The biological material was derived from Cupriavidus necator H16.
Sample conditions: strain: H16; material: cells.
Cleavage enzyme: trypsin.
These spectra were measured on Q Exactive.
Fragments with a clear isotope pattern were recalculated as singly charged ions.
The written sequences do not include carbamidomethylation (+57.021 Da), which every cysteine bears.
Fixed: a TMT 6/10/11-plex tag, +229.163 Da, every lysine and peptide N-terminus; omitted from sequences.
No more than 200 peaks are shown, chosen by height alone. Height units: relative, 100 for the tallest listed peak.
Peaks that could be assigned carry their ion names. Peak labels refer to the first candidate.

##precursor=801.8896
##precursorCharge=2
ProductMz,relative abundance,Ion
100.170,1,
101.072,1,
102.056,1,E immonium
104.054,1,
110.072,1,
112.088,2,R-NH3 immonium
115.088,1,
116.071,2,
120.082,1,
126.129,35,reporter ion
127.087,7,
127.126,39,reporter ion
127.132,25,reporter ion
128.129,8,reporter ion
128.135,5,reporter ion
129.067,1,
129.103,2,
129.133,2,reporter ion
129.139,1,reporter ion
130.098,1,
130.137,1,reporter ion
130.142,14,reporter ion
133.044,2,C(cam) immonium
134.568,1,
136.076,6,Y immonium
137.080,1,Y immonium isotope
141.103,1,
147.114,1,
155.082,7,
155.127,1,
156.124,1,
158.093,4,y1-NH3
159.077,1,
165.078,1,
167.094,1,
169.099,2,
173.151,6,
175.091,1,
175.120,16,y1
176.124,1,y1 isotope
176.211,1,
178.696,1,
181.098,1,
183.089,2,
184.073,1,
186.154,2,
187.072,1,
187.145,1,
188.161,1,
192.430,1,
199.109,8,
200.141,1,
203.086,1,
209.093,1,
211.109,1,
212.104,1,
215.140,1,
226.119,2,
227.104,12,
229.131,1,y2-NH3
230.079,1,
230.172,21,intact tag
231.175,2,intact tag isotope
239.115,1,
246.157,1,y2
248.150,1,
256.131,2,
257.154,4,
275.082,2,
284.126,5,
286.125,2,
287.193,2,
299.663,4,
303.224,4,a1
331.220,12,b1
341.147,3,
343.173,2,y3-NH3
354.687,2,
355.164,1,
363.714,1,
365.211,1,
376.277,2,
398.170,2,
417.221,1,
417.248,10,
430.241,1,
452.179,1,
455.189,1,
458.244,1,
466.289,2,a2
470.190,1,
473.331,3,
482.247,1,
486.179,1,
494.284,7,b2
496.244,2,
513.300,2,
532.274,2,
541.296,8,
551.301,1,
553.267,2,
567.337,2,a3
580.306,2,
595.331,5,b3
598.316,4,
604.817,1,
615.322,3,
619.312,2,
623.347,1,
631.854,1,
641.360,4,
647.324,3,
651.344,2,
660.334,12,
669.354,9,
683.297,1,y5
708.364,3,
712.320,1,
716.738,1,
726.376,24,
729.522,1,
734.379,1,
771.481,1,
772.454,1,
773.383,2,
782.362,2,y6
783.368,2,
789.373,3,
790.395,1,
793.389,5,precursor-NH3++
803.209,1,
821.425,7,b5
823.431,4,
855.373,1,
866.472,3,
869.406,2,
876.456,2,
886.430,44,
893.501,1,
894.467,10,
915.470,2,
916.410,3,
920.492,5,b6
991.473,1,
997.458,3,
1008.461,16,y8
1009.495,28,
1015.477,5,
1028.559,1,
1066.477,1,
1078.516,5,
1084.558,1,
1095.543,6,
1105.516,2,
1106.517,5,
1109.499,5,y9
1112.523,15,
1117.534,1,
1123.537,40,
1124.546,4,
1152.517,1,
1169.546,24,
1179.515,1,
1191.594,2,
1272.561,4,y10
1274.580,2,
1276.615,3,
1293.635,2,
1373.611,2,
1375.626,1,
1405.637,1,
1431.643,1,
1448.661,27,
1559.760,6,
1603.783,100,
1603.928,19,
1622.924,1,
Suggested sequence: TYTPEVYCNAR, 0.99
Mods: only the fixed ones
Molecular formula: C67[13C]4H108N17[15N]O22S
Theoretical neutral mass: 1601.7711 Da
Explained intensity: 30%
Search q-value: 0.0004
Source protein: Threonine synthase (thrC, Q0K9F9)
Organism: Cupriavidus necator
Neutral mass: 1601.765 Da